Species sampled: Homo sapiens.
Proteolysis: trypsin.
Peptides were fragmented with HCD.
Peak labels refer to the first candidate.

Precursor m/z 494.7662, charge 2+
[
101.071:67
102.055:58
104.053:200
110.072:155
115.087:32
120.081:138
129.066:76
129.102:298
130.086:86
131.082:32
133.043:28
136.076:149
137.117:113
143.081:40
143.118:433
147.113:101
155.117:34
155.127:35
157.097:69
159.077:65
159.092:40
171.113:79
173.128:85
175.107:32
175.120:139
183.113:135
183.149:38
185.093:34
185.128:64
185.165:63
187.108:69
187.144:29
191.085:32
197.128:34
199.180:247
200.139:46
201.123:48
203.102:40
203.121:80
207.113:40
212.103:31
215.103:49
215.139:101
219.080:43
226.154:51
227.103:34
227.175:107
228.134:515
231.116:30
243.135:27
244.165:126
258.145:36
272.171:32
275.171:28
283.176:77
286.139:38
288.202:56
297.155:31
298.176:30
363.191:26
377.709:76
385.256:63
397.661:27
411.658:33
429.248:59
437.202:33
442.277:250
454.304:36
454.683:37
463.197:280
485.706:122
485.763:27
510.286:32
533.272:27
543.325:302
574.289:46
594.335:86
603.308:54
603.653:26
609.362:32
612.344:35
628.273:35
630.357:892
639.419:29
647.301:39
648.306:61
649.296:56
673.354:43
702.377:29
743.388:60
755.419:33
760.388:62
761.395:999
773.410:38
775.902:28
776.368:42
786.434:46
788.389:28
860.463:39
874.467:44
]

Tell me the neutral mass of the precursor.
That works out to 987.518 Da: (m/z − 1.00728) × 2.

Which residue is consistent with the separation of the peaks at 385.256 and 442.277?
Gap: 57.021 | Match: glycine (G) | Residue mass: 57.021

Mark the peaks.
{"761.40": "y7", "630.36": "y6", "228.13": "b3", "543.33": "y5", "129.10": "int(GV-CO)", "442.28": "y4", "104.05": "immonium M", "175.12": "y1", "203.12": "int(VM-CO)", "129.07": "b2", "157.10": "int(GV)", "101.07": "a2", "159.08": "int(TG)", "385.26": "y3", "743.39": "y7-H2O", "288.20": "y2", "200.14": "a3", "219.08": "int(MS)", "860.46": "y8", "612.34": "y6-H2O", "191.09": "int(MS-CO)", "131.08": "int(TG-CO)", "231.12": "int(VM)", "485.76": "prec-H2O++"}

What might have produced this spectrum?
AGVMSTGPIR, probability 0.99

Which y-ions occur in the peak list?
y1, y2, y3, y4, y5, y6, y7 and y8.

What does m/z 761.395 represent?
m/z 761.395 is identified as y7, representing the last 7 residues (MSTGPIR), charge 1+.